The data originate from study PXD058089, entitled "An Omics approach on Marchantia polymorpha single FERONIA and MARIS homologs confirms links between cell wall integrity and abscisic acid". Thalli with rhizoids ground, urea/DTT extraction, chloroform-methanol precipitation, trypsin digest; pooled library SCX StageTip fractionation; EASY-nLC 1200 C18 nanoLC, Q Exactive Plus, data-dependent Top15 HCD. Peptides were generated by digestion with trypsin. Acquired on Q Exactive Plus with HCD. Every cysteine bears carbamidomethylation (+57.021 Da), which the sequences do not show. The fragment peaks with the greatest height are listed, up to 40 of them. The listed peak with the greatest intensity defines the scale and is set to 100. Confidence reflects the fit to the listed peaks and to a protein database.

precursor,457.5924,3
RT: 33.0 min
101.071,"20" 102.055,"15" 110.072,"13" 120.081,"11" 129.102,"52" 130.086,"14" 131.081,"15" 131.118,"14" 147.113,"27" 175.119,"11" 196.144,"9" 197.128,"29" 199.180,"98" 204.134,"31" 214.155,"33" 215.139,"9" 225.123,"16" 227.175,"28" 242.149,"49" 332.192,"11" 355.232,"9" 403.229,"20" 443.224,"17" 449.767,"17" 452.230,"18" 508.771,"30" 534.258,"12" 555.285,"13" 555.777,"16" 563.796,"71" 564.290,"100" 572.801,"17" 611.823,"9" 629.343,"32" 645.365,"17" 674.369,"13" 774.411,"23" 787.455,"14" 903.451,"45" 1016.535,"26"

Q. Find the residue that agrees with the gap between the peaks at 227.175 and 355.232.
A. Gap 128.057: glutamine (Q), residue mass 128.059.

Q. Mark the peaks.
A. y1 147.113, y2 204.134, y3 332.192, y4 403.229, y6 645.365, y7 774.411, y8 903.451, y8(2+) 452.230, y9 1016.535, y9(2+) 508.771, y10(2+) 572.801, y11(2+) 629.343, b2 227.175, b3 355.232, y1-H2O 129.102, y1-NH3 130.086, y8-H2O(2+) 443.224, y10-H2O(2+) 563.796, y10-NH3(2+) 564.290, a2 199.180, int. LQ-CO 214.155, int. LQ 242.149, imm Q 101.071, imm E 102.055

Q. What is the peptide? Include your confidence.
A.
- ILQIEENKAQGK | 99%

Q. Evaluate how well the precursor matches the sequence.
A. Computed m/z 457.5928, giving -0.8 ppm error.

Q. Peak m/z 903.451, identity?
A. m/z 903.451 represents y8, namely the last 8 residues (EENKAQGK), charge 1+.